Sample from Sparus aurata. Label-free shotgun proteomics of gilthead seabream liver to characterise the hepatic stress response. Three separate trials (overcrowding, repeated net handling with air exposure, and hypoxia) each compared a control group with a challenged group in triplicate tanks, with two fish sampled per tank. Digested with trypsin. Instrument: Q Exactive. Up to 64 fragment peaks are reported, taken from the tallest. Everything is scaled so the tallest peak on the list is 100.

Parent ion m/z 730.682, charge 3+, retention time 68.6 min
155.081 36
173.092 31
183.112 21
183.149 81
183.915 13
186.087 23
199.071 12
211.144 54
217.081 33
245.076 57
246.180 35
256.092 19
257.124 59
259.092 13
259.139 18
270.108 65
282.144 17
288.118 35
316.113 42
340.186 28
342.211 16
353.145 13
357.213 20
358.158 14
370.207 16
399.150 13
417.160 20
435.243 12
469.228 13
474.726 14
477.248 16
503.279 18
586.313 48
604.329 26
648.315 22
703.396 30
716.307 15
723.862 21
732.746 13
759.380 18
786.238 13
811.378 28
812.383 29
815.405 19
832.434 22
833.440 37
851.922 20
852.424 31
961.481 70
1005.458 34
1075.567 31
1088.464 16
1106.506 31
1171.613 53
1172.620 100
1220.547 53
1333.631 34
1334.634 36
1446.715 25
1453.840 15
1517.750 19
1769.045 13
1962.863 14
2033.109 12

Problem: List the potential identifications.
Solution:
1) ATDEAGQALLNTGHYASDEVK - 99%

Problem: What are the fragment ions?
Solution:
mz,ion
270.108,b3-H2O+
257.124,internal-AGQ
1220.547,y11+
316.113,internal-DEA
155.081,b2-H2O+
1334.634,y12+ M+1
246.180,y2+
288.118,b3+
1005.458,y9+
1333.631,y12+
173.092,b2+
852.424,y16++ M+1
1106.506,y10+
812.383,y7+ M+1
811.378,y7+
1446.715,y13+
648.315,y6+
723.862,y13++
417.160,b4+
851.922,y16++
357.213,y3-H2O+
1517.750,y14+
759.380,y14++
370.207,internal-GQAL
474.726,y8++
399.150,b4-H2O+

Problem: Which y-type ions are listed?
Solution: y2, y6, y7, y8, y9, y10, y11, y12, y13, y14 and y16.